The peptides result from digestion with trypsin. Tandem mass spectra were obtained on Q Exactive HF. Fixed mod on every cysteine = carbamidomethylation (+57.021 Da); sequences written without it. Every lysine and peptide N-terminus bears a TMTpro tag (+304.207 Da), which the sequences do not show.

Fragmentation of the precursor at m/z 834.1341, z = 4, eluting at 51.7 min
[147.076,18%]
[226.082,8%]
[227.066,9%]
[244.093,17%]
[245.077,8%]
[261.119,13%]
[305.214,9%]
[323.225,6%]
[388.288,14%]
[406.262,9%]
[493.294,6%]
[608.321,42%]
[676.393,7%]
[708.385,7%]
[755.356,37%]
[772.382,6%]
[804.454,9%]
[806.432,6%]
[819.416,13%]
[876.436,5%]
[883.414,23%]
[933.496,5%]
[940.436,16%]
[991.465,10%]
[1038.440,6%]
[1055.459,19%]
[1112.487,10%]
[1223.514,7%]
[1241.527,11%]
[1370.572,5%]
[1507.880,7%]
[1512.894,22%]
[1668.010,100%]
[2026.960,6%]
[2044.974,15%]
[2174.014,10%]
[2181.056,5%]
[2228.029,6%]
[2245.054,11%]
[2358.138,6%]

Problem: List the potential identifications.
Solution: TSDM(ox)QGDGEEQNKEALQDVEDENQ (99%)

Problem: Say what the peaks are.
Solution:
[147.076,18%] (y1)
[226.082,8%] (none)
[227.066,9%] (int. ED-H2O)
[244.093,17%] (y2-NH3)
[245.077,8%] (int. ED)
[261.119,13%] (y2)
[305.214,9%] (intact tag)
[323.225,6%] (none)
[388.288,14%] (none)
[406.262,9%] (b1)
[493.294,6%] (b2)
[608.321,42%] (b3)
[676.393,7%] (int. NKE)
[708.385,7%] (none)
[755.356,37%] (b4)
[772.382,6%] (none)
[804.454,9%] (int. EQNK)
[806.432,6%] (none)
[819.416,13%] (b5-CH4SO)
[876.436,5%] (b6-CH4SO)
[883.414,23%] (b5)
[933.496,5%] (none)
[940.436,16%] (b6)
[991.465,10%] (b7-CH4SO)
[1038.440,6%] (b7-NH3)
[1055.459,19%] (b7)
[1112.487,10%] (b8)
[1223.514,7%] (b9-H2O)
[1241.527,11%] (b9)
[1370.572,5%] (b10)
[1507.880,7%] (none)
[1512.894,22%] (none)
[1668.010,100%] (none)
[2026.960,6%] (b13-H2O)
[2044.974,15%] (b13)
[2174.014,10%] (b14)
[2181.056,5%] (b15-CH4SO)
[2228.029,6%] (b15-NH3)
[2245.054,11%] (b15)
[2358.138,6%] (b16)

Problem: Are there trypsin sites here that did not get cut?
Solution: 1; cleavage was missed after K13.

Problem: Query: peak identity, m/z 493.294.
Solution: At m/z 493.294: b2, corresponding to the first 2 residues (TS), charge 1+.

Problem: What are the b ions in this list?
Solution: b1, b2, b3, b4, b5, b6, b7, b8, b9, b10, b13, b14, b15 and b16.

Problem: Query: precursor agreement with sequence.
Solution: The expected m/z is 834.1344, making the error -0.3 ppm.